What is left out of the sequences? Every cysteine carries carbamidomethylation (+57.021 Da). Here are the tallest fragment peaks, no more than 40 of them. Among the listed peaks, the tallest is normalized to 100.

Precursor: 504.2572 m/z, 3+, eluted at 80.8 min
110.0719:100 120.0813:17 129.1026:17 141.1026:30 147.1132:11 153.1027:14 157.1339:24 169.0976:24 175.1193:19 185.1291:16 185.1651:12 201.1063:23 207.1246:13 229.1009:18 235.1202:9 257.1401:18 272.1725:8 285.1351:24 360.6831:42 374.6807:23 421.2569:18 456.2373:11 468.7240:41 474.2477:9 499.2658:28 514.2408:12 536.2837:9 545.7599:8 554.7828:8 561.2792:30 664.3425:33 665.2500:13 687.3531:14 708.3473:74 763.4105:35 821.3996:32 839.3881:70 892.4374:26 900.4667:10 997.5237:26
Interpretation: HFTQPHVQDFVR
Conf.: almost certain
Mods: none; Elemental formula: C69H99N21O18; Bonds covered: 9 of 11; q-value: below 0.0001; Source protein: Malonate--CoA ligase ACSF3, mitochondrial (Acsf3, Q3URE1); Position in protein: 307-318; Observed mass: 1509.750 Da; Order not shown by the fragments: T3-Q4, F10-V11
Marked peaks:
110.0719,immonium H
120.0813,immonium F
175.1193,y1+
207.1246,int(PH-CO)
235.1202,int(PH)
257.1401,a2+
285.1351,b2+
374.6807,b6++
421.2569,y3+
499.2658,y8++
514.2408,b4+
536.2837,y4+
545.7599,b9++
554.7828,y9-NH3++
664.3425,y5+
687.3531,y11++
763.4105,y6+
900.4667,y7+
997.5237,y8+

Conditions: Material from Mus musculus was analysed. Conditions of this sample: material: primary hepatocytes; genotype: liver-specific Cluh knockout. The peptides result from digestion with trypsin. Instrument = Q Exactive; fragmentation = HCD.